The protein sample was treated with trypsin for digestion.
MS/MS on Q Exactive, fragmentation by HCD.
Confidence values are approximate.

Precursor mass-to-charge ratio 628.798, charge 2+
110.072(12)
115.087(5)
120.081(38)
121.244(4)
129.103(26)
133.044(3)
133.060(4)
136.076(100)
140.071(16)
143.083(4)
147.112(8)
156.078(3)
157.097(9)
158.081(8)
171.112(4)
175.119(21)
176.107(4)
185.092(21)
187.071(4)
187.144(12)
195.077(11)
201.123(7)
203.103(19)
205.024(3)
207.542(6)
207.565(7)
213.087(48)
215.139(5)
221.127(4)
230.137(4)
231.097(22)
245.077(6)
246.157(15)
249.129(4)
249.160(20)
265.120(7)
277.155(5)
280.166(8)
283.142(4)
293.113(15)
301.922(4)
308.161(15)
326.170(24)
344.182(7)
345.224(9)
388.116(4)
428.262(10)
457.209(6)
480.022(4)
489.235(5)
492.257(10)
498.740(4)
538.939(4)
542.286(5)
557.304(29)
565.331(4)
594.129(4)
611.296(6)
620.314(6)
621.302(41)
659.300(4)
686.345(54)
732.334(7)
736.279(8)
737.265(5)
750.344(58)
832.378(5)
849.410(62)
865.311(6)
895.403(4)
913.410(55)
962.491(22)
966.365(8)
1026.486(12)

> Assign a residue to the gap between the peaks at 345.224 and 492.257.
They sit 147.033 apart, and that matches methionine (M) with oxidation (residue mass 147.035).

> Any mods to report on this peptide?
Yes. Modification list: oxidation on M7.

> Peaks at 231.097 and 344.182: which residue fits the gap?
Gap of 113.085 observed, consistent with residue mass 113.084 for leucine or isoleucine (L/I).

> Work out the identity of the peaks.
136.076 is immonium Y, 849.410 is y7-CH4SO, 750.344 is y6, 913.410 is y7, 686.345 is y6-CH4SO, 213.087 is b2-H2O, 621.302 is y5, 557.304 is y5-CH4SO, 326.170 is b3-H2O, 962.491 is y8-CH4SO, 231.097 is b2, 175.119 is y1, 249.160 is int LY-CO, 203.103 is a2, 246.157 is y2, 293.113 is int YE, 1026.486 is y8, 187.144 is int TL-CO, 492.257 is y4, 428.262 is y4-CH4SO, 345.224 is y3, 265.120 is int YE-CO, 344.182 is b3, 732.334 is y6-H2O, 457.209 is y7^2+, 277.155 is int LY, 215.139 is int TL, 489.235 is b4-H2O, 895.403 is y7-H2O, 171.112 is int VA

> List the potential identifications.
* ETLYEEM[Oxidation]VAR (firm)

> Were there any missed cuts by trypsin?
Zero.

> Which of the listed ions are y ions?
y1, y2, y3, y4, y5, y6, y7 and y8.

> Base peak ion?
The m/z 136.076 peak is immonium Y, meaning the immonium ion of tyrosine.

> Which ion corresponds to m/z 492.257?
The peak at m/z 492.257 is y4: the last 4 residues (MVAR), charge 1+.